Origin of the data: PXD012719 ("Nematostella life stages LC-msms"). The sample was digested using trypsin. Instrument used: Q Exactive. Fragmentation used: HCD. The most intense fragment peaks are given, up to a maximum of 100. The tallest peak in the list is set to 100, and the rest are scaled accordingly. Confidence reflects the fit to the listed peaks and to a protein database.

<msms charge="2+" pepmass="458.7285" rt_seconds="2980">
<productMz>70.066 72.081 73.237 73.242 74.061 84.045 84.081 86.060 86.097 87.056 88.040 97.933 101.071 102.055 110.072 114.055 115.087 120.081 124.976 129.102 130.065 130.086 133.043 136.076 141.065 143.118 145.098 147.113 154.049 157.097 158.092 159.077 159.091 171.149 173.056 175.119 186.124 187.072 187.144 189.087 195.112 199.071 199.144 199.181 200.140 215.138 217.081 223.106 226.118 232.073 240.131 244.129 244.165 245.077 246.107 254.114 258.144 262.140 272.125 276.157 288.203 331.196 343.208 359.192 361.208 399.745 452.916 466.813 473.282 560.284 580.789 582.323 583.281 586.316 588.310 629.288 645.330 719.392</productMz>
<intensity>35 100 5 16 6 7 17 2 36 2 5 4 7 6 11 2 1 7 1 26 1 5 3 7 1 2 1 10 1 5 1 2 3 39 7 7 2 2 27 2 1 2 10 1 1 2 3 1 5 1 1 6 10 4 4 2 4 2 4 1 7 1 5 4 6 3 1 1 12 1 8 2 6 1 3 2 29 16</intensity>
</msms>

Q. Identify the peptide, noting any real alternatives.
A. DGVGDGQLR
Confidence in the match: firm, 99%
Not ruled out: n/a

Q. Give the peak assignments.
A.
- immonium V, 72.081
- immonium Q-NH3, 84.045
- immonium L/I, 86.097
- a1, 88.040
- immonium Q, 101.071
- y1-NH3, 158.092
- b2, 173.056
- y1, 175.119
- a3, 244.129
- b3-H2O, 254.114
- b3, 272.125
- y2, 288.203
- y4, 473.282
- y5, 588.310
- y6, 645.330

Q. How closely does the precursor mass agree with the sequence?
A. The m/z should be 458.7278 in theory, so the error is +1.6 ppm.

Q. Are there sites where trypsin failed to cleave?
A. There are none.

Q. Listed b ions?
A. b2 and b3.